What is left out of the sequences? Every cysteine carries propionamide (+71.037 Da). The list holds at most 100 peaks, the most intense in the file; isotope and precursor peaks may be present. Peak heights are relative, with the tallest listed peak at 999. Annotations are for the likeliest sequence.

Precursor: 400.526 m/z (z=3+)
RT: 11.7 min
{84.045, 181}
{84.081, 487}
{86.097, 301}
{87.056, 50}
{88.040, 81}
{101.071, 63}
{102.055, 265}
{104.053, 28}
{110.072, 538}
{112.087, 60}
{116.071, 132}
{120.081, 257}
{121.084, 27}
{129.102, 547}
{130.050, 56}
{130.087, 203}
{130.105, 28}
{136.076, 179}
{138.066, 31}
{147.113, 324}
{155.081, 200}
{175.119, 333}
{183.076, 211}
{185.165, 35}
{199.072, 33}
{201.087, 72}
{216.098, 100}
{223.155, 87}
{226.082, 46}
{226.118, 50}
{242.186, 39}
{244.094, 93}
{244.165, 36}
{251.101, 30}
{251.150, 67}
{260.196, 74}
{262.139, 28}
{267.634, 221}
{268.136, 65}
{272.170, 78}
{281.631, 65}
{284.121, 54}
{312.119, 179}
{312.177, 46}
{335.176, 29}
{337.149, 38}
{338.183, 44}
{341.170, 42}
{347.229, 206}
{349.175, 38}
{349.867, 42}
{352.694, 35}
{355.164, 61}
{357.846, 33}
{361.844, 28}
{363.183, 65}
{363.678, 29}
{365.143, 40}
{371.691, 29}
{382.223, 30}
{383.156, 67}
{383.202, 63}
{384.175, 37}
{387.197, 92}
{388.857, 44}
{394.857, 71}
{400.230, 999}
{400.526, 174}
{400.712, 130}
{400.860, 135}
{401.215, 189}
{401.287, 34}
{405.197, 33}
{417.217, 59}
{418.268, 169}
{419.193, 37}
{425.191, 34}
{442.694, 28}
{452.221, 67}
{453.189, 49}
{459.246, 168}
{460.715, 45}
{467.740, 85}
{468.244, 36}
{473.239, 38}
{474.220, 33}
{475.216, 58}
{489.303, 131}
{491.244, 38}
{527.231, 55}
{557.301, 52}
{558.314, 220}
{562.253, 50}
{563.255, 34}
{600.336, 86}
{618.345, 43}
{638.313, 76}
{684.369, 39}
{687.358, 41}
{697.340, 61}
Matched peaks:
mz,ion
84.045,Imm-Q-17
84.081,Imm-K-17
86.097,Imm-L/I
88.040,Imm-D
101.071,Imm-Q
110.072,Imm-H
120.081,Imm-F
121.084,Imm-F+i
129.102,y1-18
130.087,y1-17
130.105,y1-18+i
147.113,y1
223.155,a2
251.150,b2
262.139,y2
281.631,b4^2
355.164,b5^2
363.183,y3
400.526,prec^3
400.860,prec^3+i
419.193,b6^2
425.191,b3
460.715,b7-18^2
473.239,y4-18
474.220,y4-17
475.216,y7^2
491.244,y4
527.231,b8^2
562.253,b4
563.255,b4+i
638.313,y5
Possible peptides:
#1 HICHFQTDK - 99%
Mods: only the fixed ones | Chemical formula: C52H78N16O15S | Calculated monoisotopic mass: 1198.5553 Da | Bond coverage: 7 of 8 | Protein: Dipeptidyl peptidase 4 (DPP4, P81425) | Stretches of unproven order: H1-I2

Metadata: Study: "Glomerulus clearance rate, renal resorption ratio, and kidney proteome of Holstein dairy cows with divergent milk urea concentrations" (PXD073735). The sample is from Bos taurus. Conditions of this sample: strain: German Holstein; material: kidney cortex and medulla; medium: total mixed ration, 15% crude protein. Cleavage enzyme: trypsin. Instrument: Q Exactive HF.